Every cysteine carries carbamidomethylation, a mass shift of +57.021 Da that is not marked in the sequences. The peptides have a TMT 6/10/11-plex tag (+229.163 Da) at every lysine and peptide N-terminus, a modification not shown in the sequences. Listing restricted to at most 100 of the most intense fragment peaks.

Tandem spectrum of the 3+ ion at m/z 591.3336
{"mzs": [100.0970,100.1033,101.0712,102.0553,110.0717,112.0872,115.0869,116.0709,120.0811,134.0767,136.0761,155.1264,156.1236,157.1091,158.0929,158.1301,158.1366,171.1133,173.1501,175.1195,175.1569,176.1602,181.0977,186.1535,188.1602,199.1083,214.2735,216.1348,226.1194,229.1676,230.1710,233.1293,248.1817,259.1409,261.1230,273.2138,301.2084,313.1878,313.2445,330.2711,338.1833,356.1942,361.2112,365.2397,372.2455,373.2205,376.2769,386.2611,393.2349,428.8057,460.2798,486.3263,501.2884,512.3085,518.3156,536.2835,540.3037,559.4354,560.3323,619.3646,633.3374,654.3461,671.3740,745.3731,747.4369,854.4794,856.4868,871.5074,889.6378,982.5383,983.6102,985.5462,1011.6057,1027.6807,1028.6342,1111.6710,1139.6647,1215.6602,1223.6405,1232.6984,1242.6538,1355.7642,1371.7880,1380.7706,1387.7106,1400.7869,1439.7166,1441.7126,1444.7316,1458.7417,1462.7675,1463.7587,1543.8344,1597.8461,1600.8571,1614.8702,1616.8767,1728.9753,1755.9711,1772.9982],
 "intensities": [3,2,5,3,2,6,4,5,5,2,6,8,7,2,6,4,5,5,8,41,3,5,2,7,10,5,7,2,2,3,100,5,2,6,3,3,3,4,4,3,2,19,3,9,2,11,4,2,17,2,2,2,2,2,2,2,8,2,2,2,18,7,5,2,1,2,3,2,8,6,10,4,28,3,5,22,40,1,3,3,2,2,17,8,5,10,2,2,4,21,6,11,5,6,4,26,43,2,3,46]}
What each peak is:
  175.1195 y1 +R
  373.2205 y3 +PT
  536.2835 y4 +Y
  633.3374 y5 +P
  1232.6984 y8 +NKQ
  393.2349 b1 +Y
  540.3037 b2 +F
  654.3461 b3 +N
  1011.6057 b4 +K
  1139.6647 b5 +Q
  157.1091 y1-H2O
  158.0929 y1-NH3
  259.1409 y2-NH3
  356.1942 y3-NH3
  365.2397 a1
  512.3085 a2
  983.6102 a4
  1111.6710 a5
  747.4369 internal FNKQ
  101.0712 immonium Q
  112.0872 immonium R-NH3
  120.0811 immonium F
  136.0761 immonium Y
  230.1710 intact tag
Top candidate: YFNKQPYPTR (confident)
Chemical formula: C78[13C]8H128N18[15N]2O20 | Calculated mass: 1770.9823 Da | Precursor mass error: -1.9 ppm | From protein: Activity-dependent neuroprotector homeobox protein (ADNP, Q9H2P0) | Precursor neutral mass: 1770.979 Da

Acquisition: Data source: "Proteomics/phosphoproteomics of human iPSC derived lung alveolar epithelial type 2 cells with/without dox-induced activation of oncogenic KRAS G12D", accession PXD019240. The sample derives from Homo sapiens. Experimental condition: strain: iPSC line with NKX2-1 GFP and SFTPC tdTomato reporters; material: iPSC-derived alveolar epithelial type 2 cells; genotype: doxycycline-inducible KRAS G12D in AAVS1; extract: whole proteome; tmt mix: doxycycline vs vehicle. The protease here was trypsin. Spectra from Q Exactive HF-X. These are deconvoluted peaks, so an ion of higher charge, the precursor included, can appear at its 1+ m/z.